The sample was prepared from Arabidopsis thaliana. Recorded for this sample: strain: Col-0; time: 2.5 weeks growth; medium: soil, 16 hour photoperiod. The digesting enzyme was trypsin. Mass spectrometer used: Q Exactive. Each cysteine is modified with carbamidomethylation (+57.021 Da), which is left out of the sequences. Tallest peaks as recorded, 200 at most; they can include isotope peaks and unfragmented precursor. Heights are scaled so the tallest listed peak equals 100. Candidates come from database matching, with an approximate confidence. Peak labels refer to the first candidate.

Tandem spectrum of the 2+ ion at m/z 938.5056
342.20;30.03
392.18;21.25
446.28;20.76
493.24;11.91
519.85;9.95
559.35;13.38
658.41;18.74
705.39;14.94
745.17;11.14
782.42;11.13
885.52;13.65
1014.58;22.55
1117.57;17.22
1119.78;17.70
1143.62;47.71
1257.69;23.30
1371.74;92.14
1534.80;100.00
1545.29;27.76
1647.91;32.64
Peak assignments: 559.35 (y_5) | 658.41 (y_6 +V) | 1014.58 (y_9 +ENL) | 1143.62 (y_10 +E) | 1371.74 (y_12 +DL) | 1534.80 (y_13 +Y) | 392.18 (internal IYD)
Leading candidate: VEIYDLEENLVIDLAK (fairly high)
Elemental formula: C85H138N18O29 | Calculated monoisotopic mass: 1874.9877 Da | Mass error: +4.8 ppm | Bonds covered: 6 of 15 | Protein match: 6-phosphogluconolactonase 3, chloroplastic (PGL3, Q84WW2) | Protein positions: 83-98 | Protein's organism: Arabidopsis thaliana